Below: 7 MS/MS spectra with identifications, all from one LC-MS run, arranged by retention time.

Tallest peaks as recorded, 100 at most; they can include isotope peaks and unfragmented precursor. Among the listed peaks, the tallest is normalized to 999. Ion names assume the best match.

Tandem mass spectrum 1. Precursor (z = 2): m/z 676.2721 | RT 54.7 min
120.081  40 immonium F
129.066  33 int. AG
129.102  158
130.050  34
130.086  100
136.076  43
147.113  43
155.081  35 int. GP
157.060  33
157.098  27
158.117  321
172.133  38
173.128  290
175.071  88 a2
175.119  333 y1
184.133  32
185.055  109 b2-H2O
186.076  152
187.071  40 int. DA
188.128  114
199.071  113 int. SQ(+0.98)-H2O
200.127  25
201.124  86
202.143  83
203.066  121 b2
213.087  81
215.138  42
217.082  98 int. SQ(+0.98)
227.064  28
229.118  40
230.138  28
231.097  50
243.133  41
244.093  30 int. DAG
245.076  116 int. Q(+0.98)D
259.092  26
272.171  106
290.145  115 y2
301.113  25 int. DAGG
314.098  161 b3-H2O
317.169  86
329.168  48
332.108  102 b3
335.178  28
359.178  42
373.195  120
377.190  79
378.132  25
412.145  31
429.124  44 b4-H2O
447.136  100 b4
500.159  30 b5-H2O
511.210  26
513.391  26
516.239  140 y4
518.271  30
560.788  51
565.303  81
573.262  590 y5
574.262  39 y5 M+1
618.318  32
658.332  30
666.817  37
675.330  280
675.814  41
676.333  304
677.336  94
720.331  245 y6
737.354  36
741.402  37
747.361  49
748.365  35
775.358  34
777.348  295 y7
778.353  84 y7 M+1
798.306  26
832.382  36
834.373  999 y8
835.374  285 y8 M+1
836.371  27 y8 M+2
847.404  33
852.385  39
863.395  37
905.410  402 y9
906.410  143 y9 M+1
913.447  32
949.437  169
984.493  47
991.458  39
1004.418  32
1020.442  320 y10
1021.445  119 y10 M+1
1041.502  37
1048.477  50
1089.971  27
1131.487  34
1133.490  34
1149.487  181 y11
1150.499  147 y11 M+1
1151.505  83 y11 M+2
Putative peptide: DSQ(+0.98)DAGGFGPEDR
Match probability: 99%
Precursor error: -2.0 ppm; Neutral mass: 1350.530 Da; Order not fixed by the main ion series: D1-S2, P10-E11

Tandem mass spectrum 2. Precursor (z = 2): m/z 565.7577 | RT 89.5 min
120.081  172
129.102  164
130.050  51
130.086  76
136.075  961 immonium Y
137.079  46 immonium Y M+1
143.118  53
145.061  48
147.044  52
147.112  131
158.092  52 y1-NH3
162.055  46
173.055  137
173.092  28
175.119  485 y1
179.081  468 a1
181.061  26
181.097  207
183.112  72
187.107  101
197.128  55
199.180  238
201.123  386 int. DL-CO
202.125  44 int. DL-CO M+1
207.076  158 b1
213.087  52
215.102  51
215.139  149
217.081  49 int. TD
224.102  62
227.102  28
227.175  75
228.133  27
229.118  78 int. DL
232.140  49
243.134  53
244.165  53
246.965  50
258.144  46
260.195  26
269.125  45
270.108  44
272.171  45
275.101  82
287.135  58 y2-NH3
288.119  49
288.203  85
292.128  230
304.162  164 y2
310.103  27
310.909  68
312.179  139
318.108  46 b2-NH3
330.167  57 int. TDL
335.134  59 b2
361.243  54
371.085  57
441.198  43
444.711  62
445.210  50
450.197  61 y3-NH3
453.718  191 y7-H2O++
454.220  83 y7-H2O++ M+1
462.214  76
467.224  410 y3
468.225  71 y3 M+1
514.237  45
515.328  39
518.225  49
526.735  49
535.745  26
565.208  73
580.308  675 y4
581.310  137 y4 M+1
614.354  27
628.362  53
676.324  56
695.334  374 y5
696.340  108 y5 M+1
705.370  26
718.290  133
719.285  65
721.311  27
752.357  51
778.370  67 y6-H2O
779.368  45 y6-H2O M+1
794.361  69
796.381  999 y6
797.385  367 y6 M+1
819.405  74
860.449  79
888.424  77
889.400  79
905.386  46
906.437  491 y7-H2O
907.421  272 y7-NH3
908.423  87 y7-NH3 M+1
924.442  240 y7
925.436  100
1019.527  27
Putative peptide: (+43.01)-YQTDLYER
Match probability: 99%
Precursor error: -2.8 ppm; Neutral mass: 1129.501 Da; Order not fixed by the main ion series: none

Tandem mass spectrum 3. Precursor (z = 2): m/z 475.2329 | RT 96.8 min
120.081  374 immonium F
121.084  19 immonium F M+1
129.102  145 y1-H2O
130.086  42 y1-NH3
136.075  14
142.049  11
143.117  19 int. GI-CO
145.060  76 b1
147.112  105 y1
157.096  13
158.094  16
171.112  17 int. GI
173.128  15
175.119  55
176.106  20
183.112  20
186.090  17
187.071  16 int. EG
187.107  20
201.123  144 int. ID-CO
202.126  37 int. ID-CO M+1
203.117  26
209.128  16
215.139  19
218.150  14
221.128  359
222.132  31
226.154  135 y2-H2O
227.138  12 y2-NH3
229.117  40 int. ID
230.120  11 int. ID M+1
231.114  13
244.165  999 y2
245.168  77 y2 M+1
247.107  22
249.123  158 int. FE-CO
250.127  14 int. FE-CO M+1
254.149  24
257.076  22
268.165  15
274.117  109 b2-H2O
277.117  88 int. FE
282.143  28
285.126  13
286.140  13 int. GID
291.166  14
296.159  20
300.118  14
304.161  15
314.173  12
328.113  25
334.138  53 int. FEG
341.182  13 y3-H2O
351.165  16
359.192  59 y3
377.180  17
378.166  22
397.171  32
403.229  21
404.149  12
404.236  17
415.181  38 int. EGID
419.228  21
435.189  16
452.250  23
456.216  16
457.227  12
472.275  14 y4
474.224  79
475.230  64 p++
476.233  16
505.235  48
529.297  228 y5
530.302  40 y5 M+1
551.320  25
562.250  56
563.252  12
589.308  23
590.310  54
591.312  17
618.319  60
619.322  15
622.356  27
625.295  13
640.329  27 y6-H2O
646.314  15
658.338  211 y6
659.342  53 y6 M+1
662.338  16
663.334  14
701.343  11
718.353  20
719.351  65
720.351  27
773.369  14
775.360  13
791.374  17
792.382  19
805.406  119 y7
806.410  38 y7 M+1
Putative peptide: (+43.01)-TFEGIDPK
Match probability: 99%
Precursor error: -4.2 ppm; Neutral mass: 948.451 Da; Order not fixed by the main ion series: none

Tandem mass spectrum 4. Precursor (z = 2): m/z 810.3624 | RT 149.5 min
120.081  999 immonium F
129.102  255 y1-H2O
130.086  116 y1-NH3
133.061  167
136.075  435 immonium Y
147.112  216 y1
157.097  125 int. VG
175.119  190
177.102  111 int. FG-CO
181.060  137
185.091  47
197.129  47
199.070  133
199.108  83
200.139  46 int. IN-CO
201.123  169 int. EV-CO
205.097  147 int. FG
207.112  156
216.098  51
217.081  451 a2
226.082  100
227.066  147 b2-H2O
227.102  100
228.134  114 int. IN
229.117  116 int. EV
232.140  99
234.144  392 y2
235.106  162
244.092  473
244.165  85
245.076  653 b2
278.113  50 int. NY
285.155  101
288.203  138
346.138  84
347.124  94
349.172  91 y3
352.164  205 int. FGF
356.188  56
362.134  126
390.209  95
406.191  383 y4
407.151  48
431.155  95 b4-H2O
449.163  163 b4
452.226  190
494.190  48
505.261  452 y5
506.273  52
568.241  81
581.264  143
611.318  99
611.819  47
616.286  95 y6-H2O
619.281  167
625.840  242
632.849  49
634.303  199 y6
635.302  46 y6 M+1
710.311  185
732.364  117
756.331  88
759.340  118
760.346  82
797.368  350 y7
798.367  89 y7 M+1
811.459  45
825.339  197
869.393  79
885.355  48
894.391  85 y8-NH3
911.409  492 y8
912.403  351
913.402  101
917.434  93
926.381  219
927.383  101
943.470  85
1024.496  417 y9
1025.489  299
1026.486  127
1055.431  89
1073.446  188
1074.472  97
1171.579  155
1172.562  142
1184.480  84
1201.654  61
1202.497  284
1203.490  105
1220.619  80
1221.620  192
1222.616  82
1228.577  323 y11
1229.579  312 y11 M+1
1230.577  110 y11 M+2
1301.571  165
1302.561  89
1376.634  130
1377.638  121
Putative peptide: DQ(+0.98)FGFINYEVGDSK
Match probability: 95%
Precursor error: -3.0 ppm; Neutral mass: 1618.710 Da; Order not fixed by the main ion series: D1-Q2

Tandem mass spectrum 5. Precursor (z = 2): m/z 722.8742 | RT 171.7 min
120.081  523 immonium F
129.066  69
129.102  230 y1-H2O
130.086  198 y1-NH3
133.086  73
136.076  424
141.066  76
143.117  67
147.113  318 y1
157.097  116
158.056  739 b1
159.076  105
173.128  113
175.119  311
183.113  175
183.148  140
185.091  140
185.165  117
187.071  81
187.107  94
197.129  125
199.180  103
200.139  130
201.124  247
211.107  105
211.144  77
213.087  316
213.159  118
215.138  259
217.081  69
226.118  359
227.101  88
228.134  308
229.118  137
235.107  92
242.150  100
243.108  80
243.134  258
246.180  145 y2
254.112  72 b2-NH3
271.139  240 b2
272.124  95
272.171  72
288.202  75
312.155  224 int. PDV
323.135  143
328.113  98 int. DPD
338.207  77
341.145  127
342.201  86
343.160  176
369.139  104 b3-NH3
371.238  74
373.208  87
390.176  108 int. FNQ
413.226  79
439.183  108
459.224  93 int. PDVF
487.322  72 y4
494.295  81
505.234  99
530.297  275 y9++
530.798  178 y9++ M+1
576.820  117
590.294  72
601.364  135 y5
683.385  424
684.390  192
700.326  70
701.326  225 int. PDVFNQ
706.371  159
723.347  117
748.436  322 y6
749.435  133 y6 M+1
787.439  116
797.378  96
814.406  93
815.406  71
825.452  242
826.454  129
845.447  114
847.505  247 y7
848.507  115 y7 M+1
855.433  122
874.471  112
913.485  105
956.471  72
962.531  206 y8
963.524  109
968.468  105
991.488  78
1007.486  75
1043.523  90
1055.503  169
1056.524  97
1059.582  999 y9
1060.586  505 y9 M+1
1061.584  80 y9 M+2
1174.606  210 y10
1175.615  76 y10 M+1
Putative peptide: (+43.01)-NLDPDVFNQIVK
Match probability: 99%
Precursor error: -1.3 ppm; Neutral mass: 1443.734 Da; Order not fixed by the main ion series: Q9-I10

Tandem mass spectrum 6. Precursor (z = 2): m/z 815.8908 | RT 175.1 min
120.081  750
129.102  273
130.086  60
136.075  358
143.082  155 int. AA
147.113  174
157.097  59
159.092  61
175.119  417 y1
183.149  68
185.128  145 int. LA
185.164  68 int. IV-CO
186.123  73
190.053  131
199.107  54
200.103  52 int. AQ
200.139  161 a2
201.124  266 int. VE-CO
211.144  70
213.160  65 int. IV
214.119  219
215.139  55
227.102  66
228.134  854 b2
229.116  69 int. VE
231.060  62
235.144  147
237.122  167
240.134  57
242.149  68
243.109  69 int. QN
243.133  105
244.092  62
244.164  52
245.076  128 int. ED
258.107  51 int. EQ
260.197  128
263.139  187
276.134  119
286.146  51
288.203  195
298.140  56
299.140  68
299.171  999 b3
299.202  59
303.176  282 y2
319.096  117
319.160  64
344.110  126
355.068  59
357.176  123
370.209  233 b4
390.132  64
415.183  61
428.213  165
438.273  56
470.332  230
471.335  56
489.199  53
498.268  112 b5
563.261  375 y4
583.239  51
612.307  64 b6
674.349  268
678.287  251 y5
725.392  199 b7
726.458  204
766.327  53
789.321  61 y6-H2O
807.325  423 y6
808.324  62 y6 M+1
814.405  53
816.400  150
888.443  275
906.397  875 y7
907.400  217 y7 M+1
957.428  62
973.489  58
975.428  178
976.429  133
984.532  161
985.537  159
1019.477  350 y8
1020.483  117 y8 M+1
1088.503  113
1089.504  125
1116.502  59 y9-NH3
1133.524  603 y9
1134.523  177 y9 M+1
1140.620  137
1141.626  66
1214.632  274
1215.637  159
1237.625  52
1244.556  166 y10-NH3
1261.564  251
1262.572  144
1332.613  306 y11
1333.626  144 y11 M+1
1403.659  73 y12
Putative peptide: (+43.01)-ALAAQNIVEDMEQR
Match probability: 99%
Precursor error: -6.8 ppm; Neutral mass: 1629.767 Da; Order not fixed by the main ion series: A1-L2, M11-E12

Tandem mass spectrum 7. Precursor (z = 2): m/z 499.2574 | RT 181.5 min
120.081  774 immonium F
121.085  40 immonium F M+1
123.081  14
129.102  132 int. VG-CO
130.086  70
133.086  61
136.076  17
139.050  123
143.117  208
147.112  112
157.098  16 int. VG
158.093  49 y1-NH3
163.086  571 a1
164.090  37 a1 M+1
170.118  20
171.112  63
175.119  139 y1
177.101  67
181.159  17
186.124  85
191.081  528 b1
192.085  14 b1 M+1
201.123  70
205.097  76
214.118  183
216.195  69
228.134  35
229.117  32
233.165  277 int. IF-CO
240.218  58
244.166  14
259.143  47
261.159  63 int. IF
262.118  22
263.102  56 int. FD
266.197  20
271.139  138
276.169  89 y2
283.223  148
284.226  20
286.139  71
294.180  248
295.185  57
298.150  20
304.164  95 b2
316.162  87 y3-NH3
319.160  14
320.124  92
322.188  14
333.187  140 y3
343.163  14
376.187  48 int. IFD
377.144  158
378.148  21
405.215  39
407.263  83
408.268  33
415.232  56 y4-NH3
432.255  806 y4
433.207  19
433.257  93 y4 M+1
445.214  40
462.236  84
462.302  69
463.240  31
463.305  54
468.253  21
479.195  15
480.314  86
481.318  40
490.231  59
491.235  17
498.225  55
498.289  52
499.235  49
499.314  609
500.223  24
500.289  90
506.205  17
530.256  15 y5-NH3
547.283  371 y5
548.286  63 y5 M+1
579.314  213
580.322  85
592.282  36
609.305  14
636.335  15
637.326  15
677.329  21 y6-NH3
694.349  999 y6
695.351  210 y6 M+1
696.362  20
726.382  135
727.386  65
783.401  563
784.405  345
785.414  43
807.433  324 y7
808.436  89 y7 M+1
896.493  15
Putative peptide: (+43.01)-FIFDVGTR
Match probability: 99%
Precursor error: -2.6 ppm; Neutral mass: 996.500 Da; Order not fixed by the main ion series: none

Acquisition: Organism(s): Homo sapiens. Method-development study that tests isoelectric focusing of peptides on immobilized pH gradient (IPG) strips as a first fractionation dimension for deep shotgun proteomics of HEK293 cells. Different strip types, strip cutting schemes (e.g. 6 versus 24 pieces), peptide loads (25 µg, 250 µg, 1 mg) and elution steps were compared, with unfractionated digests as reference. Conditions of this sample: run type: fraction series; strain: HEK293; material: cells; dose: 250 µg peptide; fraction: 01. Peptides were produced with trypsin as the protease. The experiment used HCD for fragmentation.